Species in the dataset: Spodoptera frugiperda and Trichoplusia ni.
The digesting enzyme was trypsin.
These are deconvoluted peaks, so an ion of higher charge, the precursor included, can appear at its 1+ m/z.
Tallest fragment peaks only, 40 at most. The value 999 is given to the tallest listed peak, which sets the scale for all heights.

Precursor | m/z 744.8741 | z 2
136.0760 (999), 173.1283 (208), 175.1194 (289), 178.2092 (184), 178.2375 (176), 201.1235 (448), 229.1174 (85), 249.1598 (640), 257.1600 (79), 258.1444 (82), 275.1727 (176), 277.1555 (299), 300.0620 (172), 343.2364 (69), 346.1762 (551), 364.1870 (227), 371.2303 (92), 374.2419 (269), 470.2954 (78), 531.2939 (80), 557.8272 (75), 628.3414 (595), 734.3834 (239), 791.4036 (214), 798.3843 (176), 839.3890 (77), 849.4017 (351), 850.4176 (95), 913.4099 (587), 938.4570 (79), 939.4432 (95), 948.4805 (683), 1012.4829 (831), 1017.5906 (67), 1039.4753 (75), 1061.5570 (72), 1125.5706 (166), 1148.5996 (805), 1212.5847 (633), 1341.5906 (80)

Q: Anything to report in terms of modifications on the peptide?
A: Yes. To report: oxidation on M7.

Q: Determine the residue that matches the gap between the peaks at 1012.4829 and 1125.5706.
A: The residue matching the gap of 113.0877 is leucine or isoleucine (L/I), residue mass 113.0841.

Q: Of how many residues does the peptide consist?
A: Residue count: 12.

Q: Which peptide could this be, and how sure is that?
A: LYSIVDM[Oxidation]TFVER
Confidence in the match: 0.99
Close rivals: none close

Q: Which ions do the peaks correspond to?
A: y1 at 175.1194; y6 at 798.3843; y7 at 913.4099; y8 at 1012.4829; y9 at 1125.5706; y10 at 1212.5847; b2 at 277.1555; b3 at 364.1870; b8 at 939.4432; y6-CH4SO at 734.3834; y8-CH4SO at 948.4805; y10-CH4SO at 1148.5996; b3-H2O at 346.1762; a2 at 249.1598; internal-SI-CO at 173.1283; internal-SI at 201.1235; internal-VE at 229.1174; immonium Y at 136.0760

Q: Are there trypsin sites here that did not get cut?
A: No, none.

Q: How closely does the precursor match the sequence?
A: With a calculated m/z of 744.8738, the error comes to +0.4 ppm.

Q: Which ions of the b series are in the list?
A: b2, b3 and b8.

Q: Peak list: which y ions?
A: y1, y6, y7, y8, y9 and y10.